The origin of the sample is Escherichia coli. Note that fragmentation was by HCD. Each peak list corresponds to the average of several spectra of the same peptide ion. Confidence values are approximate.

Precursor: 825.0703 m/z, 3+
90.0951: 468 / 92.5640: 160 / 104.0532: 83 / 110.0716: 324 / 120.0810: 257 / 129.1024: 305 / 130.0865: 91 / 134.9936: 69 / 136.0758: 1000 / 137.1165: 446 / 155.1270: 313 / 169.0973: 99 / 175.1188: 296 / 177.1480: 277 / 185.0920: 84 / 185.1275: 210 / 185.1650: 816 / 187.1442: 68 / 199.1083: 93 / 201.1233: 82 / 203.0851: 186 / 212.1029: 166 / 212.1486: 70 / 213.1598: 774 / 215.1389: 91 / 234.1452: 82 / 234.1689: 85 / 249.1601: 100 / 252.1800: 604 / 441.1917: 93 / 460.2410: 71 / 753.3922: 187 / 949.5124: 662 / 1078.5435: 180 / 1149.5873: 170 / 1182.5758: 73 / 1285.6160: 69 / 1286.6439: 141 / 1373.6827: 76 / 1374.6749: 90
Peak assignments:
- 185.1650: a2
- 213.1598: b2
- 949.5124: y9
- 110.0716: Imm-H
- 175.1188: y1
- 120.0810: Imm-F
- 753.3922: y7
- 1078.5435: y10
- 1149.5873: y11
- 212.1029: int. PN
- 1286.6439: y12
- 441.1917: int. CISH
- 1374.6749: y13 13C
- 201.1233: int. IS
- 1373.6827: y13
Proposed peptide: VLVC[Carbamidomethyl]PNSNCISHAEPVSSSFAVR
Confidence: 0.90
Modifications: carbamidomethylation on C4; Calculated monoisotopic mass: 2472.1890 Da; Share of listed intensity explained: 45%; Backbone bonds with an ion: 8 of 22; Organism: Escherichia coli